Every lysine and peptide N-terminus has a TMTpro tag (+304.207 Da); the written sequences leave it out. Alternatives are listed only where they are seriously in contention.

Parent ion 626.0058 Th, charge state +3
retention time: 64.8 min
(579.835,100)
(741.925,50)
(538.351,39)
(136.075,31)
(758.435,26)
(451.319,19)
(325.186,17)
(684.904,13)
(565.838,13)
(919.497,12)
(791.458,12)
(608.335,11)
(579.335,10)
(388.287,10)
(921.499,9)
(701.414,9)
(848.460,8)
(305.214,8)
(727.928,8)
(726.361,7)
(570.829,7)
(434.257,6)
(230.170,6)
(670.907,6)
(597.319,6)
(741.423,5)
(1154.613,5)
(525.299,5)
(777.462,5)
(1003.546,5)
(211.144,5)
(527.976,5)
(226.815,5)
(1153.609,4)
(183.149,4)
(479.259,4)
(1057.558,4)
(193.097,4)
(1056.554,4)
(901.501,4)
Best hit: YGTPPHAGLAFGLDR
Est. probability: 90%
Close rivals: none in contention
PTMs: only the fixed ones | Monoisotopic mass: 1874.9964 Da | Error: -0.4 ppm | Observed mass: 1874.996 Da
Assigned peaks:
mz,ion
848.460,y8
919.497,y9 +A
1056.554,y10 +H
1153.609,y11 +P
525.299,b2 +YG
479.259,b6^2
608.335,b3-H2O
136.075,immonium Y
305.214,intact tag
1057.558,y10+i
1154.613,y11+i
Apparently also in the isolation window: EYEKPLNVYGYSK (4+, m/z 626.36): y1 451.319, y2 538.351, b2 597.319, y3 701.414, b3 726.361, y4 758.435, y5 921.499

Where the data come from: The digest was prepared with trypsin. What were the spectra measured on? Orbitrap Fusion Lumos.